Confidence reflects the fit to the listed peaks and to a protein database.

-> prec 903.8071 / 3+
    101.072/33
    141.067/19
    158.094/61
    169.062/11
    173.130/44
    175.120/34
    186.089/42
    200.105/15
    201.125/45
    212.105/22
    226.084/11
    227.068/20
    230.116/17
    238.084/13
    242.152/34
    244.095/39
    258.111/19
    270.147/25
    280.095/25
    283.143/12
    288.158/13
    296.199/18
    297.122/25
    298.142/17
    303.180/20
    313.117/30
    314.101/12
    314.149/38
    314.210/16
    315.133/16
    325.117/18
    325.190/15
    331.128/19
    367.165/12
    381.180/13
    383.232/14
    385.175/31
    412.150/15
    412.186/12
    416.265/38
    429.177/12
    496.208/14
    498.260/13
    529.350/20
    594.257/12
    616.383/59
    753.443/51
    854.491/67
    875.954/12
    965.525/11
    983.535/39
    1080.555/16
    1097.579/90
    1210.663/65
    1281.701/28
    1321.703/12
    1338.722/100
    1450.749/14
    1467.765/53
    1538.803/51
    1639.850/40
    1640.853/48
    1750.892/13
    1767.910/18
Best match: NAQDSISLIQTAEGALNETHSILQR
Certainty: 99%
Runners-up: -
Modifications: none; Chemical formula: C113H189N35O42; Error: +9.8 ppm; Matched intensity: 84%; Backbone bonds with an ion: 19 of 24; Neutral mass: 2708.399 Da
Annotation: 1338.722 = y12, 1097.579 = y9, 854.491 = y7, 1210.663 = y10, 158.094 = a2, 616.383 = y5, 1467.765 = y13, 753.443 = y6, 1538.803 = y14, 1640.853 = y15 isotope, 201.125 = SI internal, 173.130 = SI-CO internal, 186.089 = b2, 1639.850 = y15, 244.095 = QD internal, 983.535 = y8, 314.149 = b3, 416.265 = y3, 242.152 = IQ internal, 175.120 = y1, 101.072 = imm Q, 313.117 = QDS-H2O internal, 1281.701 = y11, 270.147 = SIS-H2O internal, 297.122 = b3-NH3, 212.105 = QT-H2O internal, 303.180 = y2, 529.350 = y4, 258.111 = AEG internal, 331.128 = QDS internal, 296.199 = ISL-H2O internal, 1767.910 = y16, 230.116 = QT internal, 314.210 = ISL internal, 315.133 = AQD internal, 1080.555 = y9-NH3, 412.150 = b4-NH3, 200.105 = AQ internal, 1450.749 = y13-NH3, 288.158 = SIS internal, 1750.892 = y16-NH3, 875.954 = y16-NH3++, 1321.703 = y12-NH3, 429.177 = b4, 169.062 = b2-NH3, 965.525 = y8-H2O

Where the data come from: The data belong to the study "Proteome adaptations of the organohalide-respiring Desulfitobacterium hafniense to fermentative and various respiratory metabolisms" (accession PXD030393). This sample is of Desulfitobacterium hafniense DCB-2 origin. Conditions of this sample: strain: DCB-2; material: cells; extract: OFF-Gel peptide fraction; fraction: 02. The protein sample was treated with trypsin for digestion. Recorded with HCD fragmentation (instrument: Orbitrap Fusion Lumos).